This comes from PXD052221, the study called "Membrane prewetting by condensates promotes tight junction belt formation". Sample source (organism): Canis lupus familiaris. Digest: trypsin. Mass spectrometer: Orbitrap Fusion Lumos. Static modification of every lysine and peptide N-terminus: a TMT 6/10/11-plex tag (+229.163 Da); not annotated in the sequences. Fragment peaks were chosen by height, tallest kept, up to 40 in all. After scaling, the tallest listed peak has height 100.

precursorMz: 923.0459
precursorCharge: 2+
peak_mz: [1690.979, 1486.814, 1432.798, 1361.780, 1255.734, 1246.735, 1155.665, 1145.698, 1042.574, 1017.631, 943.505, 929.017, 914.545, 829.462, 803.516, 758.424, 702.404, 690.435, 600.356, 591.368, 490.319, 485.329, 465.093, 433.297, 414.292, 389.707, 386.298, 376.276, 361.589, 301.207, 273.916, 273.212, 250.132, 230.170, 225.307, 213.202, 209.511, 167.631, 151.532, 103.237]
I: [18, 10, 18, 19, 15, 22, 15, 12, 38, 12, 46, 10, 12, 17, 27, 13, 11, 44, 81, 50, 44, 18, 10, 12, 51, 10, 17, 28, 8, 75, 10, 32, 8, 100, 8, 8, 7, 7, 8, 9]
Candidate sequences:
1) AIADTGANVIVTGGK	99%
PTMs: only the fixed ones
Precursor mass error: -0.0 ppm
Bonds covered: 13 of 14
Neutral mass: 1844.077 Da
Identified fragments: cleaved tag 230.170 | a1 273.212 | b1 301.207 | y1 376.276 | a2 386.298 | b2 414.292 | y2 433.297 | b3 485.329 | y3 490.319 | y4 591.368 | b4 600.356 | y5 690.435 | b6 758.424 | y6 803.516 | b7 829.462 | b8 943.505 | b9 1042.574 | b10 1155.665